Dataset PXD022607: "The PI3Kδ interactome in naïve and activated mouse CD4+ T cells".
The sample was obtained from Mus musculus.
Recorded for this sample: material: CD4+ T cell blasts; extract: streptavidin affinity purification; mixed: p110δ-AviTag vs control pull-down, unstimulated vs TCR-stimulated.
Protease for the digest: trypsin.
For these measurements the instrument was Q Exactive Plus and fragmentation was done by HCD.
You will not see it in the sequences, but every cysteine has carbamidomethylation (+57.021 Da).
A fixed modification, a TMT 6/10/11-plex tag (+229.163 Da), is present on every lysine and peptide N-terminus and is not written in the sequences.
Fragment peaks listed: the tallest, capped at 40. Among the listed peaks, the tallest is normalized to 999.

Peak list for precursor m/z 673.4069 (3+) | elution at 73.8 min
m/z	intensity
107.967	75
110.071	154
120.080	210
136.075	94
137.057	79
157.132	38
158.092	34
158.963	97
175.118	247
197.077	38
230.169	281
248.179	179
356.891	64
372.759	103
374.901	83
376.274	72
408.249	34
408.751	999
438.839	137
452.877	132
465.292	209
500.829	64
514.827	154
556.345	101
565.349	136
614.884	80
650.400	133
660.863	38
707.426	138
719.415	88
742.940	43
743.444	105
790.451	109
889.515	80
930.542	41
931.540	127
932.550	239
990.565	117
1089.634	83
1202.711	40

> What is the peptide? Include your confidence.
NKDIVTVANAVFLR - confident, 99%

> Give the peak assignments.
imm(F) = 120.080 | y1-NH3 = 158.092 | y1 = 175.118 | cleaved tag = 230.169 | b3(2+) = 408.751 | b4(2+) = 465.292 | b5(2+) = 514.827 | b6-H2O(2+) = 556.345 | b6(2+) = 565.349 | b7(2+) = 614.884 | b8(2+) = 650.400 | b9(2+) = 707.426 | y6 = 719.415 | b10(2+) = 742.940 | y7 = 790.451 | y8 = 889.515 | y9 = 990.565 | y10 = 1089.634 | y11 = 1202.711

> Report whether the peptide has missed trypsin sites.
Count: 1. Location: after K2.